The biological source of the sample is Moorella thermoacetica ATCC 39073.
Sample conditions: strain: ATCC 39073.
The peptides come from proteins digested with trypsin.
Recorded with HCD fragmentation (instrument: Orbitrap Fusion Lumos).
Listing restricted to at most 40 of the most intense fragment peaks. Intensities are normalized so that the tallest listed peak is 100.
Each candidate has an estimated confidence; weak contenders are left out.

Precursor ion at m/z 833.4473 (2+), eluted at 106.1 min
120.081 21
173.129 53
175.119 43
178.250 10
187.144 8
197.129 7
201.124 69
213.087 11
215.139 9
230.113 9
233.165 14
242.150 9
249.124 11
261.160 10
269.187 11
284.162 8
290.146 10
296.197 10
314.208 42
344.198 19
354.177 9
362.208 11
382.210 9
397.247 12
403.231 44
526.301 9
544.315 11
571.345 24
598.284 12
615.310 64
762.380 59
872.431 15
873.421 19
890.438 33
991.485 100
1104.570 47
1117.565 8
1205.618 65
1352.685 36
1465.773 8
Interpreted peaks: 175.12 = y1; 290.15 = y2; 403.23 = y3; 615.31 = y5; 762.38 = y6; 890.44 = y7; 991.49 = y8; 1104.57 = y9; 1205.62 = y10; 1352.69 = y11; 1465.77 = y12; 201.12 = b2; 314.21 = b3; 598.28 = y5-17; 872.43 = y7-18; 296.20 = b3-18; 544.32 = b5-18; 173.13 = a2; 187.14 = TL-28 internal; 197.13 = TL-18 internal; 213.09 = PD internal; 215.14 = TL internal; 230.11 = TQ internal; 233.17 = LF-28 internal; 249.12 = FT internal; 261.16 = LF internal; 344.20 = LFT-18 internal; 362.21 = LFT internal; 120.08 = immonium F
Candidates:
1. SLLFTLTQFPDIDR (99%)
PTMs: none
Chemical formula: C77H120N18O23
Precursor mass error: +1.6 ppm
Matched intensity: 87%
Bonds covered: 11 of 13
Observed mass: 1664.880 Da
Order not fixed by the main ion series: S1-L2, P10-D11